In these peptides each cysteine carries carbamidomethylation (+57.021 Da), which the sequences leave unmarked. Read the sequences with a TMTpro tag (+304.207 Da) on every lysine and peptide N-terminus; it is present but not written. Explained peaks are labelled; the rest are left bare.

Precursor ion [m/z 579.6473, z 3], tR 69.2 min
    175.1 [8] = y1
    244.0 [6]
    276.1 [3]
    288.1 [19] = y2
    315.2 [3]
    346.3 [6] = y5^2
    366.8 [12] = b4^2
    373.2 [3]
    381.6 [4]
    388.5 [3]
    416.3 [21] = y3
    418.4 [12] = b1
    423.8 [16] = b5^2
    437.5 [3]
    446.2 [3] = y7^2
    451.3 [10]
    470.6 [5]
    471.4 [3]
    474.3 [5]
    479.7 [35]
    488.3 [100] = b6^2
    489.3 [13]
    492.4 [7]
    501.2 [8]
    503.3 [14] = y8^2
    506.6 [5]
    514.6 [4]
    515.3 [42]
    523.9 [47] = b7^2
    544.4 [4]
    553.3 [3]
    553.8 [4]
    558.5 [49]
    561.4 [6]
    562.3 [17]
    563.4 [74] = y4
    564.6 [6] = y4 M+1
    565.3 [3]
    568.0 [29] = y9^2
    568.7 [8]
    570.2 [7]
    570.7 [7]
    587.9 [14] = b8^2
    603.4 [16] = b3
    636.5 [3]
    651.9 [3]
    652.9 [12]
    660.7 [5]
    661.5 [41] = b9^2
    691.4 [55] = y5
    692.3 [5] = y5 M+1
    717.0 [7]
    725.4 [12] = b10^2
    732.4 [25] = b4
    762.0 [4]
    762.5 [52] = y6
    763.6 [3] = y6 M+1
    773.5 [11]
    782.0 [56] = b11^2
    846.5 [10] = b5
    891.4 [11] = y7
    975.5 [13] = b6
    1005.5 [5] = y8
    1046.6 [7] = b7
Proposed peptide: IANENEAQFQIR (99%)
Modified residues: only the fixed ones; Molecular formula: C69[13C]7H122N20[15N]2O24; Monoisotopic mass: 1735.9178 Da; Precursor error: +1.3 ppm; Bond coverage: 10 of 11; Protein match: AP-1 complex subunit beta-1 (Ap1b1, O35643); Protein's organism: Mus musculus; Order taken from the database: A2-N3

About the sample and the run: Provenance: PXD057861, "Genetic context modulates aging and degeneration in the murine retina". The sample was prepared from Mus musculus. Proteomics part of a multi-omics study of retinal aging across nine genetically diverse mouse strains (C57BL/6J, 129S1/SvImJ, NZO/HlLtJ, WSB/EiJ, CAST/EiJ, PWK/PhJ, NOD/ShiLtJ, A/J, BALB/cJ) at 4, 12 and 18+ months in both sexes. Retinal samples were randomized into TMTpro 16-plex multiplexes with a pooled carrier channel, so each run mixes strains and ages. The sample: material: retina; mixed conditions: nine mouse strains at 4, 12 and 18 months, both sexes, plus pooled carrier channel. Peptides were generated by digestion with trypsin. MS/MS on Orbitrap Eclipse, fragmentation by CID. Fragment masses are of low resolution, good to about 0.5 m/z.